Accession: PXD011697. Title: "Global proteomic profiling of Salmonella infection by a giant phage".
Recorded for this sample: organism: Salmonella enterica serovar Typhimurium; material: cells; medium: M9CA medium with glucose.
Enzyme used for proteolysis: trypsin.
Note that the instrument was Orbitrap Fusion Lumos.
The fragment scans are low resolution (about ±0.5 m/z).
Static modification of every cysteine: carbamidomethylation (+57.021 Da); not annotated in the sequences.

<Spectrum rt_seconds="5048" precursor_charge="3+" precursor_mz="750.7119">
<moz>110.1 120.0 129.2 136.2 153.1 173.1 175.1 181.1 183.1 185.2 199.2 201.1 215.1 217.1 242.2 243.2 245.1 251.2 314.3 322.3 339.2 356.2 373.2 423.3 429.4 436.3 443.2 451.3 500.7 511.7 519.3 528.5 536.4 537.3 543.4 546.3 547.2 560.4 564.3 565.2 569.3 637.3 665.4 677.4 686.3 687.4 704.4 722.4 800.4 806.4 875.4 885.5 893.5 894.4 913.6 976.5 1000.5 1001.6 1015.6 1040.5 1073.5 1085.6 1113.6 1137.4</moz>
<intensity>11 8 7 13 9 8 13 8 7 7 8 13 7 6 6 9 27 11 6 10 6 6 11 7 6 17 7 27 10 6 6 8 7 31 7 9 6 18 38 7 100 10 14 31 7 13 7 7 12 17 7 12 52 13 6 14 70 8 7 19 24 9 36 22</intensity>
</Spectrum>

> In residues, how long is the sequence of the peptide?
Number of residues: 19.

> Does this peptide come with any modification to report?
Yes. The peptide carries the following: oxidation on M12.

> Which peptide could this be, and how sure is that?
SLLHLTGYDLPM[Oxidation]SELQNFR
Reliability: 99%
Also possible: none found

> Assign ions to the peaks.
175.1 y1, 322.3 y2, 436.3 y3, 564.3 y4, 677.4 y5, 339.2 y5 2+, 806.4 y6, 893.5 y7, 1040.5 y8, 1137.4 y9, 569.3 y9 2+, 201.1 b2, 314.3 b3, 451.3 b4, 665.4 b6, 722.4 b7, 885.5 b8, 443.2 b8 2+, 1000.5 b9, 500.7 b9 2+, 1113.6 b10, 875.4 y7-H2O, 560.4 y9-H2O 2+, 183.1 b2-H2O, 704.4 b7-H2O, 173.1 a2, 423.3 a4, 536.4 a5, 546.3 y4-H2O or b5-H2O, 1073.5 y18-NH3 2+ or y18-H2O 2+, 110.1 Imm-H, 120.0 Imm-F, 136.2 Imm-Y, 565.2 y4 M+1, 894.4 y7 M+1, 1001.6 b9 M+1

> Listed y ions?
y1, y2, y3, y4, y5, y6, y7, y8 and y9.

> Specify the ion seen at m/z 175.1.
The signal at m/z 175.1 is annotated y1: the last residue (R), charge 1+.

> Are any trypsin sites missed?
The peptide contains none.

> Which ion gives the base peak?
At m/z 569.3: y9 2+, corresponding to the last 9 residues (PMSELQNFR), charge 2+.